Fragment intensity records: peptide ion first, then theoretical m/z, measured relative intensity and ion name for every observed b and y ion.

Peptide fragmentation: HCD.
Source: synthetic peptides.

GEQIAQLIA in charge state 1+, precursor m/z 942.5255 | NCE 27
x: 187.071 relInt: 60 ann: b2
x: 203.139 relInt: 20 ann: y2
x: 315.130 relInt: 480 ann: b3
x: 316.223 relInt: 30 ann: y3
x: 428.214 relInt: 360 ann: b4
x: 444.282 relInt: 60 ann: y4
x: 499.251 relInt: 350 ann: b5
x: 515.319 relInt: 30 ann: y5
x: 627.310 relInt: 400 ann: b6
x: 740.394 relInt: 999 ann: b7
x: 853.478 relInt: 350 ann: b8

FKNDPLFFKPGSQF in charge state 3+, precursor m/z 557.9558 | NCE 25
x: 166.086 relInt: 999 ann: y1
x: 253.124 relInt: 60 ann: b4^2
x: 276.171 relInt: 220 ann: b2
x: 294.145 relInt: 50 ann: y2
x: 301.650 relInt: 320 ann: b5^2
x: 358.192 relInt: 509 ann: b6^2
x: 381.177 relInt: 10 ann: y3
x: 390.214 relInt: 40 ann: b3
x: 405.711 relInt: 90 ann: y7^2
x: 431.727 relInt: 330 ann: b7^2
x: 438.198 relInt: 10 ann: y4
x: 479.245 relInt: 260 ann: y8^2
x: 505.241 relInt: 470 ann: b4
x: 535.251 relInt: 789 ann: y5
x: 569.308 relInt: 40 ann: b9^2
x: 584.313 relInt: 50 ann: y10^2
x: 602.293 relInt: 500 ann: b5
x: 663.346 relInt: 440 ann: y6
x: 689.861 relInt: 240 ann: b12^2
x: 715.377 relInt: 969 ann: b6
x: 753.891 relInt: 639 ann: b13^2
x: 762.896 relInt: 30 ann: y13^2
x: 810.414 relInt: 869 ann: y7
x: 862.446 relInt: 280 ann: b7
x: 957.483 relInt: 789 ann: y8
x: 1009.514 relInt: 160 ann: b8
x: 1070.567 relInt: 10 ann: y9
x: 1137.609 relInt: 20 ann: b9

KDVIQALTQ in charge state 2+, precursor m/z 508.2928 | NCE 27
x: 147.076 relInt: 999 ann: y1
x: 244.129 relInt: 80 ann: b2
x: 248.124 relInt: 519 ann: y2
x: 328.192 relInt: 30 ann: b6^2
x: 343.198 relInt: 60 ann: b3
x: 432.245 relInt: 30 ann: y4
x: 435.258 relInt: 110 ann: b8^2
x: 456.282 relInt: 60 ann: b4
x: 560.304 relInt: 50 ann: y5
x: 584.340 relInt: 80 ann: b5
x: 655.377 relInt: 160 ann: b6
x: 768.461 relInt: 340 ann: b7
x: 772.456 relInt: 150 ann: y7
x: 869.509 relInt: 579 ann: b8

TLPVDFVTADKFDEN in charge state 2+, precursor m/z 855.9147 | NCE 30
x: 133.061 relInt: 250 ann: y1
x: 215.139 relInt: 360 ann: b2
x: 262.103 relInt: 60 ann: y2
x: 312.192 relInt: 50 ann: b3
x: 377.130 relInt: 50 ann: y3
x: 652.294 relInt: 210 ann: y5
x: 673.356 relInt: 80 ann: b6
x: 748.849 relInt: 949 ann: y13^2
x: 767.321 relInt: 290 ann: y6
x: 772.424 relInt: 50 ann: b7
x: 838.358 relInt: 370 ann: y7
x: 939.405 relInt: 999 ann: y8
x: 1038.474 relInt: 390 ann: y9
x: 1185.542 relInt: 270 ann: y10
x: 1300.569 relInt: 509 ann: y11
x: 1399.638 relInt: 90 ann: y12
x: 1496.690 relInt: 250 ann: y13

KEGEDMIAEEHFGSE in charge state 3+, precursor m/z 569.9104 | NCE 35
x: 148.060 relInt: 450 ann: y1
x: 235.092 relInt: 130 ann: y2
x: 258.145 relInt: 80 ann: b2
x: 315.166 relInt: 20 ann: b3
x: 439.182 relInt: 150 ann: y4
x: 444.209 relInt: 80 ann: b4
x: 453.185 relInt: 20 ann: y8^2
x: 559.236 relInt: 539 ann: b5
x: 576.241 relInt: 210 ann: y5
x: 635.274 relInt: 30 ann: b11^2
x: 690.276 relInt: 999 ann: b6
x: 705.284 relInt: 90 ann: y6
x: 803.360 relInt: 200 ann: b7
x: 834.326 relInt: 170 ann: y7
x: 874.398 relInt: 30 ann: b8
x: 905.364 relInt: 430 ann: y8
x: 1018.448 relInt: 40 ann: y9
x: 1132.483 relInt: 40 ann: b10

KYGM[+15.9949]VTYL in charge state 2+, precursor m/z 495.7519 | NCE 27
x: 132.102 relInt: 769 ann: y1
x: 248.615 relInt: 20 ann: b4^2
x: 292.166 relInt: 30 ann: b2
x: 295.165 relInt: 799 ann: y2
x: 348.673 relInt: 340 ann: b6^2
x: 396.213 relInt: 60 ann: y3
x: 430.205 relInt: 40 ann: b7^2
x: 495.281 relInt: 110 ann: y4
x: 496.222 relInt: 120 ann: b4
x: 595.291 relInt: 310 ann: b5
x: 696.339 relInt: 999 ann: b6
x: 859.402 relInt: 979 ann: b7

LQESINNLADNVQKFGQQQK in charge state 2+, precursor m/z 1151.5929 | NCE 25
x: 242.150 relInt: 140 ann: b2
x: 275.171 relInt: 90 ann: y2
x: 371.193 relInt: 110 ann: b3
x: 571.309 relInt: 120 ann: b5
x: 588.310 relInt: 500 ann: y5
x: 685.352 relInt: 150 ann: b6
x: 735.378 relInt: 340 ann: y6
x: 799.394 relInt: 120 ann: b7
x: 863.473 relInt: 340 ann: y7
x: 866.442 relInt: 320 ann: y15^2
x: 912.479 relInt: 290 ann: b8
x: 922.984 relInt: 140 ann: y16^2
x: 966.500 relInt: 609 ann: y17^2
x: 983.516 relInt: 140 ann: b9
x: 991.532 relInt: 310 ann: y8
x: 1031.022 relInt: 400 ann: y18^2
x: 1078.540 relInt: 230 ann: b19^2
x: 1090.600 relInt: 110 ann: y9
x: 1098.543 relInt: 519 ann: b10
x: 1204.643 relInt: 999 ann: y10
x: 1212.585 relInt: 140 ann: b11
x: 1311.654 relInt: 260 ann: b12
x: 1319.670 relInt: 330 ann: y11
x: 1390.707 relInt: 509 ann: y12
x: 1439.713 relInt: 180 ann: b13
x: 1503.791 relInt: 170 ann: y13
x: 1617.834 relInt: 180 ann: y14
x: 1714.876 relInt: 380 ann: b15
x: 1731.877 relInt: 220 ann: y15
x: 1899.956 relInt: 140 ann: b17

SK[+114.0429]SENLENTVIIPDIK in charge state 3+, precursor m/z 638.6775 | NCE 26
x: 147.113 relInt: 20 ann: y1
x: 260.197 relInt: 170 ann: y2
x: 330.177 relInt: 100 ann: b2
x: 330.651 relInt: 10 ann: b5^2
x: 387.193 relInt: 20 ann: b6^2
x: 399.260 relInt: 30 ann: y7^2
x: 417.209 relInt: 20 ann: b3
x: 451.714 relInt: 40 ann: b7^2
x: 472.277 relInt: 549 ann: y4
x: 508.736 relInt: 50 ann: b8^2
x: 546.252 relInt: 20 ann: b4
x: 559.260 relInt: 300 ann: b9^2
x: 585.361 relInt: 240 ann: y5
x: 608.794 relInt: 50 ann: b10^2
x: 660.295 relInt: 100 ann: b5
x: 665.336 relInt: 20 ann: b11^2
x: 698.445 relInt: 999 ann: y6
x: 773.379 relInt: 190 ann: b6
x: 797.513 relInt: 300 ann: y7
x: 898.561 relInt: 100 ann: y8
x: 902.421 relInt: 190 ann: b7
x: 1012.604 relInt: 110 ann: y9
x: 1016.464 relInt: 60 ann: b8
x: 1117.512 relInt: 100 ann: b9
x: 1141.646 relInt: 20 ann: y10
x: 1216.580 relInt: 30 ann: b10
x: 1329.664 relInt: 10 ann: b11

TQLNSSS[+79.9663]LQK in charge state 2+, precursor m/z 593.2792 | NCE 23
x: 147.113 relInt: 40 ann: y1
x: 230.114 relInt: 460 ann: b2
x: 275.171 relInt: 20 ann: y2
x: 343.198 relInt: 110 ann: b3
x: 388.255 relInt: 10 ann: y3
x: 457.241 relInt: 40 ann: b4
x: 478.726 relInt: 20 ann: y8^2
x: 542.755 relInt: 40 ann: y9^2
x: 544.273 relInt: 999 ann: b5
x: 555.254 relInt: 20 ann: y4
x: 642.286 relInt: 40 ann: y5
x: 729.318 relInt: 70 ann: y6
x: 843.361 relInt: 220 ann: y7
x: 956.445 relInt: 470 ann: y8
x: 1039.446 relInt: 20 ann: b9

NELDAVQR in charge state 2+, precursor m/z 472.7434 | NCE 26
x: 175.119 relInt: 70 ann: y1
x: 244.093 relInt: 779 ann: b2
x: 303.178 relInt: 170 ann: y2
x: 351.201 relInt: 30 ann: y6^2
x: 357.177 relInt: 230 ann: b3
x: 402.246 relInt: 180 ann: y3
x: 415.722 relInt: 10 ann: y7^2
x: 472.204 relInt: 40 ann: b4
x: 473.283 relInt: 460 ann: y4
x: 543.241 relInt: 20 ann: b5
x: 588.310 relInt: 929 ann: y5
x: 701.394 relInt: 999 ann: y6
x: 830.437 relInt: 40 ann: y7

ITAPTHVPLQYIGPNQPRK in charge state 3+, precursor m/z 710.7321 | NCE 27
x: 147.113 relInt: 50 ann: y1
x: 215.139 relInt: 150 ann: b2
x: 370.214 relInt: 230 ann: y6^2
x: 398.725 relInt: 420 ann: y7^2
x: 455.267 relInt: 170 ann: y8^2
x: 529.803 relInt: 170 ann: b10^2
x: 536.799 relInt: 80 ann: y9^2
x: 611.335 relInt: 290 ann: b11^2
x: 705.896 relInt: 260 ann: y12^2
x: 720.404 relInt: 240 ann: b7
x: 739.421 relInt: 340 ann: y6
x: 796.442 relInt: 999 ann: y7
x: 823.960 relInt: 50 ann: y14^2
x: 909.526 relInt: 250 ann: y8
x: 923.010 relInt: 509 ann: y16^2
x: 958.529 relInt: 360 ann: y17^2
x: 1009.053 relInt: 260 ann: y18^2
x: 1058.599 relInt: 260 ann: b10
x: 1072.590 relInt: 220 ann: y9
x: 1221.663 relInt: 260 ann: b11
x: 1410.785 relInt: 270 ann: y12

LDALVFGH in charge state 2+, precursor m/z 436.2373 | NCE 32
x: 156.077 relInt: 999 ann: y1
x: 213.098 relInt: 979 ann: y2
x: 229.118 relInt: 929 ann: b2
x: 230.121 relInt: 60 ann: y4^2
x: 286.663 relInt: 20 ann: y5^2
x: 300.155 relInt: 659 ann: b3
x: 360.167 relInt: 959 ann: y3
x: 413.239 relInt: 50 ann: b4
x: 459.235 relInt: 549 ann: y4
x: 572.319 relInt: 180 ann: y5
x: 643.356 relInt: 320 ann: y6
x: 758.383 relInt: 240 ann: y7

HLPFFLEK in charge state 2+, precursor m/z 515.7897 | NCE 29
x: 147.113 relInt: 90 ann: y1
x: 251.150 relInt: 899 ann: b2
x: 276.155 relInt: 60 ann: y2
x: 389.239 relInt: 80 ann: y3
x: 390.718 relInt: 10 ann: y6^2
x: 447.260 relInt: 10 ann: y7^2
x: 495.271 relInt: 20 ann: b4
x: 536.308 relInt: 80 ann: y4
x: 642.340 relInt: 80 ann: b5
x: 683.376 relInt: 20 ann: y5
x: 755.424 relInt: 50 ann: b6
x: 780.429 relInt: 999 ann: y6
x: 884.466 relInt: 30 ann: b7
x: 893.513 relInt: 100 ann: y7